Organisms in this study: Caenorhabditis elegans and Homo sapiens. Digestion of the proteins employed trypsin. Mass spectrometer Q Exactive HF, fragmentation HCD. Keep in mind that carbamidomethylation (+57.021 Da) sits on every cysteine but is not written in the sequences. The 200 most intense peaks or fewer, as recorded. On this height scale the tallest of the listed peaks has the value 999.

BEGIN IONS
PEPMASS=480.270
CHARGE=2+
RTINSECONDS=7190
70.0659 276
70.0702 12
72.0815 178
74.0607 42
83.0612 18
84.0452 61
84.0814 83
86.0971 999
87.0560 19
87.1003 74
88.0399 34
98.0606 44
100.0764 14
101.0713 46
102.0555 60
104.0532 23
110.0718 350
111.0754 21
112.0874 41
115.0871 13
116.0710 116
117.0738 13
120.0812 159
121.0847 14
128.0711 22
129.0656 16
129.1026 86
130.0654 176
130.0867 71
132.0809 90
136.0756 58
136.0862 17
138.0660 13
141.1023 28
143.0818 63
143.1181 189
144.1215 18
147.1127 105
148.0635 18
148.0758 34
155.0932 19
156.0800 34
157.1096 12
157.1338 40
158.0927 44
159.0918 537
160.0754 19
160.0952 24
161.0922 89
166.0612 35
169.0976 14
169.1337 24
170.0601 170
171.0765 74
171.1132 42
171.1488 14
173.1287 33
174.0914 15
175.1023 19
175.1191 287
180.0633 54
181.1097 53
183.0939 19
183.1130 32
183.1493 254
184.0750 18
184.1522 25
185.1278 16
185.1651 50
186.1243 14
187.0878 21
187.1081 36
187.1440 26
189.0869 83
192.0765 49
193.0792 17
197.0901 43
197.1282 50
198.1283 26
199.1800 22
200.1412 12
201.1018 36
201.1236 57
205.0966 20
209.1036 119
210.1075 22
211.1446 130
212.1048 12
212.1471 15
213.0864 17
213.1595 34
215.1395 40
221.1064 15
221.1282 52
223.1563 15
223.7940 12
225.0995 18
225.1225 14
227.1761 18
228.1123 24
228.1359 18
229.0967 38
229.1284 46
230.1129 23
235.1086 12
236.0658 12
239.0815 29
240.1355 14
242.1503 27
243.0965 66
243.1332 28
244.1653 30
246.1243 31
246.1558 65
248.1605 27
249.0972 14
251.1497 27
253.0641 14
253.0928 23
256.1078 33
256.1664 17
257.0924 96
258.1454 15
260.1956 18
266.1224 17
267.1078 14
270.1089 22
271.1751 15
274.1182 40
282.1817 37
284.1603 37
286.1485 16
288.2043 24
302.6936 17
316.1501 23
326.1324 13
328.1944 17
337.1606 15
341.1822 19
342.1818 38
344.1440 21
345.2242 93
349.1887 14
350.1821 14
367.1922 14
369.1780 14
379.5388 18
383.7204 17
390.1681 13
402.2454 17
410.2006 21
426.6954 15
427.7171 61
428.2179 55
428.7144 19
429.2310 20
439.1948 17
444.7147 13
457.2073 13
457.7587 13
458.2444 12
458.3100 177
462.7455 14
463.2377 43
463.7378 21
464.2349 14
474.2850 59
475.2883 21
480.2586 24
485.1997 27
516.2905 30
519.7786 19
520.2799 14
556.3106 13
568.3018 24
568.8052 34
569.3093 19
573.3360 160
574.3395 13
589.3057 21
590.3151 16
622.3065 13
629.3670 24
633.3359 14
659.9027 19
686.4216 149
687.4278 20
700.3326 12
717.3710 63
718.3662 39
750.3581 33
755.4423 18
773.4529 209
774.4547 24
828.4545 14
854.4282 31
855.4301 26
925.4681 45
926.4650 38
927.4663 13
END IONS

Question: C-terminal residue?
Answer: That is arginine (R).

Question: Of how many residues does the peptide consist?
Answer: 8 amino acid residues.

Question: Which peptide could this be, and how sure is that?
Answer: {"WSLDLVAR": "99%"}

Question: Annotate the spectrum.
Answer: y1 +R 175.1191; y2 +A 246.1558; y3 +V 345.2242; y4 +L 458.3100; y5 +D 573.3360; y6 +L 686.4216; y7 +S 773.4529; b2 +WS 274.1182; y1-H2O 157.1096; y1-NH3 158.0927; y2-NH3 229.1284; y3-NH3 328.1944; y5-NH3 556.3106; y7-H2O 755.4423; b2-H2O 256.1078; a2 246.1243; int SLD 316.1501; imm. V 72.0815; imm. L/I 86.0971; imm. D 88.0399; imm. R-NH3 112.0874; imm. W 159.0918; imm. L/I M+1 87.1003; imm. W M+1 160.0952; y5 M+1 574.3395; y6 M+1 687.4278; y7 M+1 774.4547

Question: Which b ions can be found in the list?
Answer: b2.

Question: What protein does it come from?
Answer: Galectin (lec-4, Q9GNP5, Caenorhabditis elegans), residues 180 to 187.